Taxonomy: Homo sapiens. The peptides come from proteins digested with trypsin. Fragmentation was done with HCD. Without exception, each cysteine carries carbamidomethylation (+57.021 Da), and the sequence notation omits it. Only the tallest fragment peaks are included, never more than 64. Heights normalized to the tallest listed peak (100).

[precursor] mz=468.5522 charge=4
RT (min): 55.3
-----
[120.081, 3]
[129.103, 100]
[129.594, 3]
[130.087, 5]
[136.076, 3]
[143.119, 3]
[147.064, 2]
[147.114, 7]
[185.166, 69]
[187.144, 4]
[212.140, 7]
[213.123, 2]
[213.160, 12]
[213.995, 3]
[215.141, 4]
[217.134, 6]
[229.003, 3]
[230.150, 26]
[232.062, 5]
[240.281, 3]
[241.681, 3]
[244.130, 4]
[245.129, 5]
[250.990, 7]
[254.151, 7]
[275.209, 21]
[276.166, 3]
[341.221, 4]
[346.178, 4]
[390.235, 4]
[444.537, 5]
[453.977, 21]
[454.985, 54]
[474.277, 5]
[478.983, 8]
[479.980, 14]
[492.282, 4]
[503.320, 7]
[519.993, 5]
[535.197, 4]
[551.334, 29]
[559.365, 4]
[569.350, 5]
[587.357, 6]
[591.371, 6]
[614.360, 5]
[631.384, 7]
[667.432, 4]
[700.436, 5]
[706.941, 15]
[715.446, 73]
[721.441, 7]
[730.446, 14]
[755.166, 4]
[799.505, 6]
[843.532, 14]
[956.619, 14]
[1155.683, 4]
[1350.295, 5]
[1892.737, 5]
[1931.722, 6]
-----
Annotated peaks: 129.10 y1-H2O, 715.45 y12++, 185.17 a2, 230.15 int. TK, 275.21 y2, 843.53 y7, 956.62 y8, 730.45 y6, 213.16 b2, 212.14 int. TK-H2O, 503.32 y4, 147.11 y1, 631.38 y5, 217.13 int. PF-CO, 591.37 y15+++, 587.36 int. PFTKL, 614.36 y5-NH3, 700.44 int. PFTKLI, 519.99 y13+++, 245.13 int. PF, 130.09 y1-NH3, 390.24 y3, 341.22 int. IVQ, 187.14 int. IT-CO, 346.18 int. PFT, 244.13 int. DK, 215.14 int. IT, 129.59 y2-NH3++, 120.08 imm F
Peptide call: VITKPFTKLIVQLDKK
ID confidence: almost certain, 99%
Elemental formula: C89H155N21O22
Calculated monoisotopic mass: 1870.1656 Da
Explained intensity: 64%
Bond coverage: 12 of 15
From protein: Sodium-dependent phosphate transport protein 2B (SLC34A2, O95436)
Location: 266-281
Measured neutral mass: 1870.180 Da
Residues the ladder does not order: P5-K8